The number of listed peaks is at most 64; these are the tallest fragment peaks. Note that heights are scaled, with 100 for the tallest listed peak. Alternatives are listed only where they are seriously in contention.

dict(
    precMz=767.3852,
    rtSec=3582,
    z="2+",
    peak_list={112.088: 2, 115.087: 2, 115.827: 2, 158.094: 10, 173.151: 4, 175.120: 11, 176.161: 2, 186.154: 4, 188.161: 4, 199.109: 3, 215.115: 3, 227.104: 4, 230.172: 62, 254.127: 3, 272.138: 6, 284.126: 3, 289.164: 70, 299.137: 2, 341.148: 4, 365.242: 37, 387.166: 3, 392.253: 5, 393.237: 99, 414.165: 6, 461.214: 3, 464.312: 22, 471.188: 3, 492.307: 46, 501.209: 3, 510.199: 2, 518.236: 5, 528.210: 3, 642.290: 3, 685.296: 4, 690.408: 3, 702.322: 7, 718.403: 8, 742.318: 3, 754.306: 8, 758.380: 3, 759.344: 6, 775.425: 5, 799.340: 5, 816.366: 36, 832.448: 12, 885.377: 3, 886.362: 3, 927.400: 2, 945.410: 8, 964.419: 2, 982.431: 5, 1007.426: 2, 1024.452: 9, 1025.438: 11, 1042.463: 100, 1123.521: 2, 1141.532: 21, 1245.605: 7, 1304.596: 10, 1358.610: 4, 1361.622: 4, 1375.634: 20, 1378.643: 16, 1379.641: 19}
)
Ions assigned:
- y1, 175.120
- y3, 289.164
- y5, 461.214
- y6, 518.236
- y8, 702.322
- y9, 759.344
- y10, 816.366
- y11, 945.410
- y12, 1042.463
- y13, 1141.532
- b1, 393.237
- b2, 492.307
- b4, 718.403
- b5, 775.425
- b6, 832.448
- b11, 1245.605
- y1-NH3, 158.094
- y2-NH3, 215.115
- y3-NH3, 272.138
- y4-NH3, 387.166
- y6-NH3, 501.209
- y8-NH3, 685.296
- y9-NH3, 742.318
- y10-NH3, 799.340
- y11-H2O, 927.400
- y12-H2O, 1024.452
- y12-NH3, 1025.438
- y13-H2O, 1123.521
- a1, 365.242
- a2, 464.312
- a4, 690.408
- prec-H2O^2, 758.380
- PE-CO internal, 199.109
- PE internal, 227.104
- PEG internal, 284.126
- GGPS internal, 299.137
- PEGG internal, 341.148
- PSGGD internal, 414.165
- PSGGDG internal, 471.188
- imm. R-NH3, 112.088
- intact tag, 230.172
Ranking:
  [TMT6plex]-YVPEGGPSGGDGGR (confidence 99%)
PTMs: a TMT 6/10/11-plex tag on the N-terminus | Molecular formula: C62[13C]4H101N18[15N]O23 | Theoretical neutral mass: 1532.7422 Da | Share of listed intensity explained: 83% | Backbone bonds with an ion: 10 of 13 | Taxon: Desulfitobacterium hafniense | Measured neutral mass: 1532.756 Da | Residues the ladder does not order: P7-S8, G10-D11

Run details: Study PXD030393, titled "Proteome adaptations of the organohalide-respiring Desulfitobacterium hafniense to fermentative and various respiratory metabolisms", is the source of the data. The sample was prepared from Desulfitobacterium hafniense DCB-2. The sample: strain: DCB-2; material: cells; extract: OFF-Gel peptide fraction; fraction: 01. Proteolytic enzyme: trypsin. Peptides were fragmented with HCD and the spectra were recorded on Orbitrap Fusion Lumos.